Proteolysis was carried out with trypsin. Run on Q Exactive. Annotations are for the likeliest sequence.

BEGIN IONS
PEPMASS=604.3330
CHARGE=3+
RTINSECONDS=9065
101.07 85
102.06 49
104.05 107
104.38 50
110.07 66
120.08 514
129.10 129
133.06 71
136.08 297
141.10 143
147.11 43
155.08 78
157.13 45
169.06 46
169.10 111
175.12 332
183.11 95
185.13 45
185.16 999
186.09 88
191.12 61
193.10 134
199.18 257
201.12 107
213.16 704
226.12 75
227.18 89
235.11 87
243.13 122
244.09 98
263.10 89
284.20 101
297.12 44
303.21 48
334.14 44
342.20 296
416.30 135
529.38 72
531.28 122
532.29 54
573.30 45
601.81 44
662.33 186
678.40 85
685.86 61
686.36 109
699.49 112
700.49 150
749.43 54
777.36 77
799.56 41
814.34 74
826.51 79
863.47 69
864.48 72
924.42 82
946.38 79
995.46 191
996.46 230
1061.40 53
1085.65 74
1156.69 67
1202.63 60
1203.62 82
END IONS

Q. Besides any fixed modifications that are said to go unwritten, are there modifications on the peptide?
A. No, there is none to report.

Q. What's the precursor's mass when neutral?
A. M = (m/z − 1.00728) × 3 = 1809.977 Da.

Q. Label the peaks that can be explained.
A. 101.07 is immonium Q | 102.06 is immonium E | 120.08 is immonium F | 141.10 is internal PA-28 | 155.08 is internal GP | 169.10 is internal PA | 175.12 is y1 | 185.16 is a2 | 186.09 is internal GQ | 213.16 is b2 | 226.12 is internal PAG | 235.11 is internal FD-28 | 243.13 is internal LE | 263.10 is internal FD | 303.21 is y2 | 334.14 is internal AFD | 342.20 is b3 | 416.30 is y3 | 573.30 is y10^2 | 601.81 is y11^2 | 678.40 is y5 | 685.86 is y13^2 | 749.43 is y6 | 863.47 is y7 | 1202.63 is y11 | 1203.62 is y11+i

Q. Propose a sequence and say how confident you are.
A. VLEVPAGPGQNAFDIKR
Reliability: very strong

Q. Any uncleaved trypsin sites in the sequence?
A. Cleavage was missed after K16, for a total of 1.